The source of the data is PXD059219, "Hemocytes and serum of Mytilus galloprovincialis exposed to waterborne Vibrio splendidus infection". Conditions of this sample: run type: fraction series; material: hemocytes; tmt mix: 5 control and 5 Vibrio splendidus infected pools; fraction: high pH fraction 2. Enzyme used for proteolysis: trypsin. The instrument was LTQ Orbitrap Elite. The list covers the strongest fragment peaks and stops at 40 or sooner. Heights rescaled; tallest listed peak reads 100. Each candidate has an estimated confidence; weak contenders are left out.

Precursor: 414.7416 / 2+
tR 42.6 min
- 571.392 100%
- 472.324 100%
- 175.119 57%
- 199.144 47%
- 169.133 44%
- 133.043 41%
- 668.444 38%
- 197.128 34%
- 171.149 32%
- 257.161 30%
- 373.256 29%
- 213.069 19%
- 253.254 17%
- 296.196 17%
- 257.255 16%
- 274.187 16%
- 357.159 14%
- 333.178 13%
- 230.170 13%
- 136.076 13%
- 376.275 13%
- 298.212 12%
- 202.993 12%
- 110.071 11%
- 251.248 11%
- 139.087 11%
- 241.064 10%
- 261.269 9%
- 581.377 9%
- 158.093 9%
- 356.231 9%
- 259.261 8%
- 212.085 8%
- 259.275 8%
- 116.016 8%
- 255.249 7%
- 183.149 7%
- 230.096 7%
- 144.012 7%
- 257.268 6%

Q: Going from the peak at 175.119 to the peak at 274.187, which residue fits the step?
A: Observed difference: 99.068. Matching residue: valine (V). Residue mass: 99.068.

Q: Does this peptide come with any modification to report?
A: Yes, as follows: carbamidomethylation on C1.

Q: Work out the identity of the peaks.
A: a(1) (133.043) | y(1)-NH3 (158.093) | internal-PV-CO (169.133) | internal-VV-CO (171.149) | y(1) (175.119) | internal-PV (197.128) | internal-VV (199.144) | a(2) (230.096) | y(2)-NH3 (257.161) | y(2) (274.187) | internal-PVV (296.196) | internal-VVV (298.212) | y(3)-NH3 (356.231) | b(3) (357.159) | y(3) (373.256) | y(4) (472.324) | y(5) (571.392) | y(6) (668.444)

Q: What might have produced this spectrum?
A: C[+57.0215]PVVVVR
Certainty: 0.99

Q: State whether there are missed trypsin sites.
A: None present.

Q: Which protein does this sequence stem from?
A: UspA domain-containing protein (MGAL_10B067044, A0A8B6GA85), residues 153 to 159.

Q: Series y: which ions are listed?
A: y1, y2, y3, y4, y5 and y6.